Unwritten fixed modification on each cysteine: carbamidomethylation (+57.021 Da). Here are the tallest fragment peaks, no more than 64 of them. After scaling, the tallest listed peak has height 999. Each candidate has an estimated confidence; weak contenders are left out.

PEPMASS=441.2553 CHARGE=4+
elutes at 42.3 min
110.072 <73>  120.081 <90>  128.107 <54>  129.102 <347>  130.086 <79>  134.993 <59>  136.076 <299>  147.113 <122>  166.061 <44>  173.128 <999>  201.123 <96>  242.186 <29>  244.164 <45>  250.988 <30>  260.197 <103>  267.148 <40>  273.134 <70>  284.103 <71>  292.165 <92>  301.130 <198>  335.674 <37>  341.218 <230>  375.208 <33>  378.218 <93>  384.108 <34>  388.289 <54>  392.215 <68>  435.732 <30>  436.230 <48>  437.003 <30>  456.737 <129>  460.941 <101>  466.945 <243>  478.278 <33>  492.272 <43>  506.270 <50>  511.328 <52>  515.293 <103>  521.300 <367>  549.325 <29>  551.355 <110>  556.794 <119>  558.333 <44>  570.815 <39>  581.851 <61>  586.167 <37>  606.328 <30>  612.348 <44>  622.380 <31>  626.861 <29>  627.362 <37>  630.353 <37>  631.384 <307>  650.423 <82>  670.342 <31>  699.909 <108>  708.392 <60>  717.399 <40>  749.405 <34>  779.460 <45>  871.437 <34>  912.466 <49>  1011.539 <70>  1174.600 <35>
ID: SIYHVRNIEVYKLK
Certainty: 99%
Modified residues: none; Molecular formula: C82H132N22O21; Mass error: -0.9 ppm; Explained intensity: 67%; Backbone bonds with an ion: 11 of 13; From protein: Lariat debranching enzyme (DBR1, Q9UK59); Organism: Homo sapiens
Assigned peaks: imm H at 110.072 | y1-H2O at 129.102 | y1-NH3 at 130.086 | imm Y at 136.076 | y1 at 147.113 | a2 at 173.128 | b2 at 201.123 | y2-H2O at 242.186 | y2 at 260.197 | int YH-CO at 273.134 | int YK at 292.165 | int YH at 301.130 | y3 at 388.289 | b7++ at 435.732 | precursor-NH3++++ at 437.003 | y11+++ at 466.945 | b8++ at 492.272 | y12+++ at 521.300 | y4 at 551.355 | b9++ at 556.794 | y9++ at 581.851 | b10++ at 606.328 | y10-H2O++ at 622.380 | y10++ at 631.384 | y5 at 650.423 | y11++ at 699.909 | y6 at 779.460

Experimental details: The sample was prepared from Homo sapiens. Proteins were digested with trypsin. The experiment used HCD for fragmentation.